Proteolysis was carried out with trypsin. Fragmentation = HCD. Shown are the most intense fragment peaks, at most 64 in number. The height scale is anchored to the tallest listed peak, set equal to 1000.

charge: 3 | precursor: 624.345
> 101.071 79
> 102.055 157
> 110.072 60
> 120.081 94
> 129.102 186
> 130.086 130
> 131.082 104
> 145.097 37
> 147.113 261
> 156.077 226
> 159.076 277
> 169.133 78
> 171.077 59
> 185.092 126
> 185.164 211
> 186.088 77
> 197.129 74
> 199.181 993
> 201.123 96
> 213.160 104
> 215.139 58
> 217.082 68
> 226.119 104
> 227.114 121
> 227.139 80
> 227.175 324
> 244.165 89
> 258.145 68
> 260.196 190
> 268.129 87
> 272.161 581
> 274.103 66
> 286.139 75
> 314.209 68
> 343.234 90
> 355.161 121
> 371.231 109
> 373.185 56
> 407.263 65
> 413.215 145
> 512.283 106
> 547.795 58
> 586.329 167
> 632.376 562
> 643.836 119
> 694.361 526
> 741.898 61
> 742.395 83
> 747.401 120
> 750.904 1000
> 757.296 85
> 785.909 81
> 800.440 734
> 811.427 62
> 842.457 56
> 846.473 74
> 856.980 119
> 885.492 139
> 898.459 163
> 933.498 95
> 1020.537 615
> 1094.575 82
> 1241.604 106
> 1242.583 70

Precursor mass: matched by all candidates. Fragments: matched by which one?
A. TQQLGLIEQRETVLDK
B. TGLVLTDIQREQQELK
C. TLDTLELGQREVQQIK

(B)
Count the b and y ions that match: 2 for A, 13 for B and 5 for C.

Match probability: 99%
Assigned peaks:
imm Q: 101.071
imm E: 102.055
y1-18: 129.102
y1-17: 130.086
a2: 131.082
y1: 147.113
b2: 159.076
int. LV-28: 185.164
int. LT-18: 197.129
int. LV: 213.160
int. LT: 215.139
int. TD: 217.082
a3: 244.165
y2: 260.196
b3: 272.161
int. VLT: 314.209
a4: 343.234
b4: 371.231
y9^2+: 586.329
y10^2+: 643.836
y11^2+: 694.361
b13^2+: 741.898
y12-17^2+: 742.395
y12^2+: 750.904
y13^2+: 800.440
y14^2+: 856.980
y15^2+: 885.492